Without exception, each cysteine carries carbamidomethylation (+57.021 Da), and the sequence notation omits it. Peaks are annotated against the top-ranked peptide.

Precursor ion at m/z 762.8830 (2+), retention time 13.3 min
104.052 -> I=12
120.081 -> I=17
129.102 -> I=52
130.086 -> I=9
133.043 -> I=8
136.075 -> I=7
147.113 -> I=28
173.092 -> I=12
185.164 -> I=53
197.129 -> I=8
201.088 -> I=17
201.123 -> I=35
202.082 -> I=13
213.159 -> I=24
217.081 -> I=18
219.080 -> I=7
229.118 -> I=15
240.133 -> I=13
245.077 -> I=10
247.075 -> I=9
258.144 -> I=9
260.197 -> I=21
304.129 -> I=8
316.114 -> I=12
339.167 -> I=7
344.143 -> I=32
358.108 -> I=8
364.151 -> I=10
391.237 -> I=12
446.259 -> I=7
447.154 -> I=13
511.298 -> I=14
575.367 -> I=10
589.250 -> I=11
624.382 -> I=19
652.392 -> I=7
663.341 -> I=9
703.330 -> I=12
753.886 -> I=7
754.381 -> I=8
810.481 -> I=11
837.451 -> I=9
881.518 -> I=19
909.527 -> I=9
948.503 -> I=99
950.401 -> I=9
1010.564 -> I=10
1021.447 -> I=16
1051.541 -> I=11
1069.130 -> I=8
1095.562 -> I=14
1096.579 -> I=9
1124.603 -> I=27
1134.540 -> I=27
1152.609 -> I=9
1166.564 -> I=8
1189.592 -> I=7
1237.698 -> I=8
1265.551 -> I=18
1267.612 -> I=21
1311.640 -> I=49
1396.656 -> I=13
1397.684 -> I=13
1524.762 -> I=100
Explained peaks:
imm. M	104.052
imm. F	120.081
y1-H2O	129.102
y1-NH3	130.086
y1	147.113
b2-H2O	240.133
b2	258.144
y2	260.197
y3	391.237
y5	575.367
b5	589.250
parent-H2O++	753.886
parent-NH3++	754.381
y7	837.451
b8	950.401
b9	1021.447
y9	1051.541
b10	1134.540
y10	1166.564
b11	1265.551
y11	1267.612
y12	1396.656
parent	1524.762
Proposed peptide: KETDDVFDALMLK - near certain
PTMs: none
Formula: C67H109N15O23S
Precursor mass error: -1.8 ppm
Intensity explained: 39%
Backbone bonds with an ion: 11 of 12
Residues the ladder does not order: F7-D8

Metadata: Proteins were digested with trypsin. The instrument used was Orbitrap Fusion Lumos.